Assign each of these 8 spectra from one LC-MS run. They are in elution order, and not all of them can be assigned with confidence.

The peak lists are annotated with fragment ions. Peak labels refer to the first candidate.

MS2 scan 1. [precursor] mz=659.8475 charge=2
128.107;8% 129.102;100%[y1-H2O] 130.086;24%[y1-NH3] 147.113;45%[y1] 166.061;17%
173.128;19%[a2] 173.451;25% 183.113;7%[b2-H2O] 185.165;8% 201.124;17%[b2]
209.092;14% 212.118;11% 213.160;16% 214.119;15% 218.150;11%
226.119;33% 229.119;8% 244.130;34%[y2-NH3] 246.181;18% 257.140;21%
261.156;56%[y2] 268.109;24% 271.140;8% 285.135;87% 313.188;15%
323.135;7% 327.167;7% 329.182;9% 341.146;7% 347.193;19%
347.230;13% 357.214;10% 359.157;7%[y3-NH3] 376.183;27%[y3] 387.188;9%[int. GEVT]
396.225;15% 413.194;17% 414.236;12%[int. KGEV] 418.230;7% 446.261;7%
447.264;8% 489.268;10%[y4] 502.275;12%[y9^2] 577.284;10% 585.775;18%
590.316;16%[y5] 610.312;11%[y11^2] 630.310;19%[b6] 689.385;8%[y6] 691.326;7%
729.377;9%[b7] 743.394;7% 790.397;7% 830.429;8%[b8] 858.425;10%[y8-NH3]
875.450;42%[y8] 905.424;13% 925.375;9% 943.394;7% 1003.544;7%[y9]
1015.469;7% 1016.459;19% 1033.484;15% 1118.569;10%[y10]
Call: VTDKGEVTIN(deam)NK
ID confidence: 95%
Alternative assignments: VTDKGEVTINN(deam)K (confidence 5%)
Neutral mass: 1317.680 Da
Order not fixed by the main ion series: G5-E6

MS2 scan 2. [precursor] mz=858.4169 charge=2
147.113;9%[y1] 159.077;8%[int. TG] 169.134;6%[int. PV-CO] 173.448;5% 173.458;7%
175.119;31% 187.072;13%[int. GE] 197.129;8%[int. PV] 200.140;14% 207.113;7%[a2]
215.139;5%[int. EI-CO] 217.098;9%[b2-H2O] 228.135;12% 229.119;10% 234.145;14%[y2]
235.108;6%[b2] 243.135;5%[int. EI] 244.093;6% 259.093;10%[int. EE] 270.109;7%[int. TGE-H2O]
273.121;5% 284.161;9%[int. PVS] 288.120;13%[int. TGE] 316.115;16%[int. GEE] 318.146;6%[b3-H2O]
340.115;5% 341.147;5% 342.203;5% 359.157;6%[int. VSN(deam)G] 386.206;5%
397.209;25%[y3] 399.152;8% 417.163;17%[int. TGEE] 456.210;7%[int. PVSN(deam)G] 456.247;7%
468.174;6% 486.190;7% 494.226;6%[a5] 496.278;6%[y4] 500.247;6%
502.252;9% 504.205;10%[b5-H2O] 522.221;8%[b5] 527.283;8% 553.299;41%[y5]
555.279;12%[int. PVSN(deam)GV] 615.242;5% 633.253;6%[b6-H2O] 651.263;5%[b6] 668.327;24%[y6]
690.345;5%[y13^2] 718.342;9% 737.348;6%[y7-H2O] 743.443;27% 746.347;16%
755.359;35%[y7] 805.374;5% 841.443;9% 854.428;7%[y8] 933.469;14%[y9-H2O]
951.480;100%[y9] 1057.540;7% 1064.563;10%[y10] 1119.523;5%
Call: FSTGEEIPVSN(deam)GVYSK at M+1
ID confidence: 90%
Neutral mass: 1714.819 Da (M+1 peak)
Order not fixed by the main ion series: F1-S2, G4-E5

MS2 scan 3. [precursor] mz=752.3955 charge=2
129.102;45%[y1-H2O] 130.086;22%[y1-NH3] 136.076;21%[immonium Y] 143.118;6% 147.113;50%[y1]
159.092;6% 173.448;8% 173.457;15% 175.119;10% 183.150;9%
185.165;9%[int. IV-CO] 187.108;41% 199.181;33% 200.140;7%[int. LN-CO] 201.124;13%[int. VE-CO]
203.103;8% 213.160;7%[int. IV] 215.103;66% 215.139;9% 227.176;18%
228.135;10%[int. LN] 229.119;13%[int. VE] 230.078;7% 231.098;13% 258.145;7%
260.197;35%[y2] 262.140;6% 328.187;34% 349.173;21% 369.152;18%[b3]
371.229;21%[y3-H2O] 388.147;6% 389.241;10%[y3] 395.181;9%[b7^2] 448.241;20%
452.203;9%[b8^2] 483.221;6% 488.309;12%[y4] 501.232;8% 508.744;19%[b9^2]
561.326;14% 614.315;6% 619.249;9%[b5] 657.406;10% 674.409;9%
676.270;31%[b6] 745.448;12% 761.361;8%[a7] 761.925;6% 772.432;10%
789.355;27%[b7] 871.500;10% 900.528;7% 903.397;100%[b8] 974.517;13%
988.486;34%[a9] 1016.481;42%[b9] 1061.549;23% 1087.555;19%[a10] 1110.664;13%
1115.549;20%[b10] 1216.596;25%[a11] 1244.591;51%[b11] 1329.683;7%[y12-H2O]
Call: RN(-nh3)DSYGLNIVELK
ID confidence: 70%
Neutral mass: 1502.776 Da

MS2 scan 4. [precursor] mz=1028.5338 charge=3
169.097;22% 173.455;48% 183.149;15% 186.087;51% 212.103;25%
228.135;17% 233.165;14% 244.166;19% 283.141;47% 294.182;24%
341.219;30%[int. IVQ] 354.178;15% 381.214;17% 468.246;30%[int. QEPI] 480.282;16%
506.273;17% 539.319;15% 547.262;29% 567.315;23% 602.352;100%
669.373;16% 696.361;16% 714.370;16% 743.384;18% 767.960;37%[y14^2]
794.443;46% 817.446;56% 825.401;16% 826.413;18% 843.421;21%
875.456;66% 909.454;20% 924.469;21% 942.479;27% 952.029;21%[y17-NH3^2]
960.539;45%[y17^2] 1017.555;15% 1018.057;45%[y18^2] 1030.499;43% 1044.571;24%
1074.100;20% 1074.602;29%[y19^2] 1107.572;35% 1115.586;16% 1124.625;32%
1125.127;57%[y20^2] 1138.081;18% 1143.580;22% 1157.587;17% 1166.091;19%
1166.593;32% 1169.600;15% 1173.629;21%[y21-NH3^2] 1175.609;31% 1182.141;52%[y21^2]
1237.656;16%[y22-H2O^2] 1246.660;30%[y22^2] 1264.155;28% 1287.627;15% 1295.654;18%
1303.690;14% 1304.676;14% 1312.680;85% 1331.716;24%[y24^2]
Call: GSNYGLENTLN(deam)QQEPIVQIELGASVRPR
ID confidence: 80%
Alternative assignments: GSNYGLEN(deam)TLNQQEPIVQIELGASVRPR (confidence 10%)
Neutral mass: 3082.580 Da

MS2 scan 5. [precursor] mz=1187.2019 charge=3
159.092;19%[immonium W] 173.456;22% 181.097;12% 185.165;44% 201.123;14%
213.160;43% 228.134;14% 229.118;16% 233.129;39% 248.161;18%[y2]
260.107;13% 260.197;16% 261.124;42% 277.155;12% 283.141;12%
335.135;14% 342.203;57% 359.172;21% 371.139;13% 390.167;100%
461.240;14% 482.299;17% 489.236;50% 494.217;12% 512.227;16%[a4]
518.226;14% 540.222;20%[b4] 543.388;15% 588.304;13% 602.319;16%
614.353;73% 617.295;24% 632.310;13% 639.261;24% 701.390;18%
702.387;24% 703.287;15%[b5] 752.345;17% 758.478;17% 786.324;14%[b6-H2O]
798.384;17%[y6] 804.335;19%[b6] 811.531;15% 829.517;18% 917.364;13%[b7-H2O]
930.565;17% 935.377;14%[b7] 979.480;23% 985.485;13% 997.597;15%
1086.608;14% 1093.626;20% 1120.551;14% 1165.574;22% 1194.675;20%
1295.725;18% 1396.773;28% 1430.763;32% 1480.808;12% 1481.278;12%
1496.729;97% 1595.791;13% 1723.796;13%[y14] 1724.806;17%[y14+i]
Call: ESWHYTMPFNIEN(deam)GKPLNEDIEDYC(cam)NITK at M+1
ID confidence: 70%
Alternative assignments: ESWHYTMPFN(deam)IENGKPLNEDIEDYC(cam)NITK at M+1 (confidence 10%); ESWHYTMPFNIENGKPLNEDIEDYC(cam)NITK at M+2 (confidence 5%)
Neutral mass: 3558.584 Da (M+1 peak)

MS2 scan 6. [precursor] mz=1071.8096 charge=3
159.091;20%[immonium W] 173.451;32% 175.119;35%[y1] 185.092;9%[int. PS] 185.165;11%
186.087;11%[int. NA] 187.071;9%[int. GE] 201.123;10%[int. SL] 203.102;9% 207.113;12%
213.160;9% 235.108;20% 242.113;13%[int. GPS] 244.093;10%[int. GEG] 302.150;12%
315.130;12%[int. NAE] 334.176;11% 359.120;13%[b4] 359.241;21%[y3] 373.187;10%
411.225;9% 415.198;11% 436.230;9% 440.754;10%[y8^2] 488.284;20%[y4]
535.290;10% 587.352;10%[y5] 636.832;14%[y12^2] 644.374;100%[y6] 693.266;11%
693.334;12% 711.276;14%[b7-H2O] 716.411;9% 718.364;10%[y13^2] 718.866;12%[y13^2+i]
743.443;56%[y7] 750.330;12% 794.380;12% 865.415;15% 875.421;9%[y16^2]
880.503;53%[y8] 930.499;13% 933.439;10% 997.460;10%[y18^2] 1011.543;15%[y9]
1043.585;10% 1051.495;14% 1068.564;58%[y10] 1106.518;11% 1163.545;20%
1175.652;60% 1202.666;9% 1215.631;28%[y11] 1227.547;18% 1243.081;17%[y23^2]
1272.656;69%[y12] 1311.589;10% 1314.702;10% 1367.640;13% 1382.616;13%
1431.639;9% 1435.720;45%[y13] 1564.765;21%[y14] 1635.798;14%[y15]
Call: N(deam)GEGPSWGSSLFEDNAEYGFGMHVGVEALR
ID confidence: 95%
Neutral mass: 3212.407 Da
Order not fixed by the main ion series: N1-G4, P5-W7, G8-F12, E13-D14, A28-L29

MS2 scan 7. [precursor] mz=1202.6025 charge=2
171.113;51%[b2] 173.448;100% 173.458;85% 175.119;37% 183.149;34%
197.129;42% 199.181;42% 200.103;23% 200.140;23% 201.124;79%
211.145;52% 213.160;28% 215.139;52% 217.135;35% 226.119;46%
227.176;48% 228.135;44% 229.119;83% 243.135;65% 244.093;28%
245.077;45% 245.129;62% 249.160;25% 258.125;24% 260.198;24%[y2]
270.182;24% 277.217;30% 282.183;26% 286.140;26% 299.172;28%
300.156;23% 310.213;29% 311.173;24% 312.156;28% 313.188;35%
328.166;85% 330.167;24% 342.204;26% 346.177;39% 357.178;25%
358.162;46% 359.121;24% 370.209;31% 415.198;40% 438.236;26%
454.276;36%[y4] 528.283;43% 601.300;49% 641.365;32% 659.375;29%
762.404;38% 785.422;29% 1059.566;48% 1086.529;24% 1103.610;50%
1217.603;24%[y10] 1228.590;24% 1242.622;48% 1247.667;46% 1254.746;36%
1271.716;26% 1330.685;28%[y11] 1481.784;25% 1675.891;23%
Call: GIM(ox)N(deam)NEITALIFNMLEEHGIK
ID confidence: 20%
Alternative assignments: GIM(ox)NNEITALIFNMLEEHGIK at M+1 (confidence 15%); GIM(ox)NN(deam)EITALIFNMLEEHGIK (confidence 15%)
Neutral mass: 2403.190 Da

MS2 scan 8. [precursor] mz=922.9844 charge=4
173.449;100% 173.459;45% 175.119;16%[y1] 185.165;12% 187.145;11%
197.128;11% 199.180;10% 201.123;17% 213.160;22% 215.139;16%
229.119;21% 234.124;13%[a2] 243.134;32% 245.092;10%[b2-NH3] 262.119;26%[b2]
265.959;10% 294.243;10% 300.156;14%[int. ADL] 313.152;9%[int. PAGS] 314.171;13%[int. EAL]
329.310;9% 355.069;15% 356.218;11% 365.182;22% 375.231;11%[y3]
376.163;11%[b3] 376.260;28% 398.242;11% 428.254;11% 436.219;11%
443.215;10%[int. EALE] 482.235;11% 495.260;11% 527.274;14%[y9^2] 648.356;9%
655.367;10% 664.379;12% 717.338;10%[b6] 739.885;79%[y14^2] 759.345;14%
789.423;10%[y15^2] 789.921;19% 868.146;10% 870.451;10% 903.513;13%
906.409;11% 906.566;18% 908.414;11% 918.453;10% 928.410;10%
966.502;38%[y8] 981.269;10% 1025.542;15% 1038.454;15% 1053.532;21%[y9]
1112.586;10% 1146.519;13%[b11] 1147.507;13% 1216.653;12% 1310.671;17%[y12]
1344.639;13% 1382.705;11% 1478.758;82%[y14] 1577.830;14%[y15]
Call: NFNPLMATAADLVIVEALEVVPAGSLSPEHLDISR
ID confidence: 85%
Neutral mass: 3687.908 Da
Order not fixed by the main ion series: N1-F2, P4-M6, A7-D11, L12-V20, P22-A23, G24-L26, P28-D32, I33-S34

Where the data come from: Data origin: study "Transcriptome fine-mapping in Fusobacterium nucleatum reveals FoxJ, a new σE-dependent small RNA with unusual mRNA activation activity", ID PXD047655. This sample is of Fusobacterium nucleatum subsp. nucleatum ATCC 23726 origin. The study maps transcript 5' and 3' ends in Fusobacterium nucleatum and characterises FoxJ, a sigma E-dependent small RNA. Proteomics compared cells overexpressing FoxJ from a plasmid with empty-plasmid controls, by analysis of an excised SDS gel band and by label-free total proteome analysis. Sample conditions: strain: ATCC 23726; material: cells; genome: NZ_CP028109.1. Cleaved with trypsin. The instrument was Orbitrap Fusion, and the fragmentation method was HCD.